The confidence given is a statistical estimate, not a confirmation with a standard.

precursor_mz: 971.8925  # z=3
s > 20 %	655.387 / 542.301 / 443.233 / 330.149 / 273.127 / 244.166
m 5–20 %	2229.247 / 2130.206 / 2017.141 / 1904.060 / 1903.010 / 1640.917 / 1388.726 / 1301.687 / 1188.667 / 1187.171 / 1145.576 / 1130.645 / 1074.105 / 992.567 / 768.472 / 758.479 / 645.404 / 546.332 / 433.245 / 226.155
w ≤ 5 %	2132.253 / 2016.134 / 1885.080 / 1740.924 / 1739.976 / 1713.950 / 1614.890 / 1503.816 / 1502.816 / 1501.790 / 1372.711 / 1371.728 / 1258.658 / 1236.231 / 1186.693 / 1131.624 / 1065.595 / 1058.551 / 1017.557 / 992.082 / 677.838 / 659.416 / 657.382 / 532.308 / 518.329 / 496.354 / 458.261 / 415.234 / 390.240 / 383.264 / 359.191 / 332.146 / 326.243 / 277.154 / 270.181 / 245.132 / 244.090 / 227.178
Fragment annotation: 244.166 y2 +PK, 359.191 y3 +D, 458.261 y4 +V, 1017.557 y9, 1130.645 y10 +I, 1301.687 y12 +NG, 1388.726 y13 +S, 1501.790 y14 +I, 1614.890 y15 +L, 1713.950 y16 +V, 992.082 y19²⁺ +VGI, 1186.693 y22²⁺ +LLY, 1236.231 y23²⁺ +V, 273.127 b2 +[Formyl]-ML, 330.149 b3 +G, 443.233 b4 +L, 542.301 b5 +V, 655.387 b6 +L, 768.472 b7 +L, 226.155 y2-H2O, 245.132 a2, 227.178 LL internal, 270.181 GLV internal, 277.154 LY internal, 326.243 LVL internal, 383.264 LGLV internal, 390.240 LLY internal, 433.245 LYVG internal
Best match: [Formyl]-MLGLVLLYVGIVLISNGIC[Carbamidomethyl]GLTKVDPK
Probability correct: 90%
Mods: formylation on the N-terminus and carbamidomethylation on C19; Explained intensity: 72%; Bonds covered: 17 of 26; From protein: Acid-activated urea channel (ureI, Q09068); Precursor neutral mass: 2912.656 Da

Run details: Experimental condition: organism: Helicobacter pylori. Digestion enzyme: trypsin.